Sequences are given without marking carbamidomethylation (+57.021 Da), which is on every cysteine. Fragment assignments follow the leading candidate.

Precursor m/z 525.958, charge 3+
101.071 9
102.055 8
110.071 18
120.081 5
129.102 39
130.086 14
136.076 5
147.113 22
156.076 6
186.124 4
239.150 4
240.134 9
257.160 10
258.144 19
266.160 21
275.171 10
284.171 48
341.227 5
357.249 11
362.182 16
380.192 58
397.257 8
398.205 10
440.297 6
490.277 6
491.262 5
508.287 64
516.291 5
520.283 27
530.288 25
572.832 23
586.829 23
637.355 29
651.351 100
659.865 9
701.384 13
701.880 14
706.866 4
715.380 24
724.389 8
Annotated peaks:
101.071 → Q immonium
102.055 → E immonium
129.102 → y1-H2O
130.086 → y1-NH3
147.113 → y1
257.160 → y2-H2O
258.144 → y2-NH3
275.171 → y2
520.283 → precursor-NH3 3+
530.288 → b9 2+
586.829 → b10 2+
651.351 → b11 2+
701.384 → y12-H2O 2+
701.880 → y12-H2O 2+ iso1
706.866 → b12-NH3 2+
715.380 → b12 2+
Ranked matches:
1. RSSWRVISSIEQK, very likely
Modified residues: none
Chemical formula: C68H114N22O21
Matched intensity: 49%
Precursor neutral mass: 1574.852 Da
Stretches of unproven order: R1-S9

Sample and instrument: Sample origin: Homo sapiens. The sample: material: brain; extract: sarkosyl-insoluble fraction; method: label-free LC-MS/MS, Q Exactive Plus. The digest was prepared with trypsin. Fragment ions were generated by HCD.